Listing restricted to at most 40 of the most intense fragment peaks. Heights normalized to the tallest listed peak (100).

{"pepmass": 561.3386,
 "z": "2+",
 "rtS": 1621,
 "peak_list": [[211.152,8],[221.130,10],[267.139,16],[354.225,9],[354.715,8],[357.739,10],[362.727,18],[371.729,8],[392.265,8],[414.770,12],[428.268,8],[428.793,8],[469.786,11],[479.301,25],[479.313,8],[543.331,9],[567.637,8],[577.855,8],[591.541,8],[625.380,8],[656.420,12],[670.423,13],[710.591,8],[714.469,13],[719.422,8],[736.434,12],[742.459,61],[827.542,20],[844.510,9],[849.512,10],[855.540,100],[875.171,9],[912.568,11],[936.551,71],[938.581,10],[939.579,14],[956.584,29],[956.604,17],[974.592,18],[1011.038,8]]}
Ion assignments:
  267.139 y2 +TF
  736.434 y6
  849.512 y7 +I
  936.551 y8 +S
  742.459 b7
  371.729 b7++
  855.540 b8 +L
  428.268 b8++
  956.584 b9 +T
  719.422 y6-NH3
  625.380 b6-H2O
  362.727 b7-H2O++
  938.581 b9-H2O
  939.579 b9-NH3
  469.786 b9-H2O++
  827.542 a8
Ranking:
1) GKSIRTVLTF (prob. 99%)
PTMs: none
Chemical formula: C51H88N14O14
Theoretical neutral mass: 1120.6604 Da
Measured neutral mass: 1120.663 Da

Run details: Sampled organism(s): Mus musculus. Sample details: material: liver; extract: endogenous peptide extract. The peptides under study were measured in the absence of a protease digestion step. The experiment used timsTOF HT as its mass spectrometer.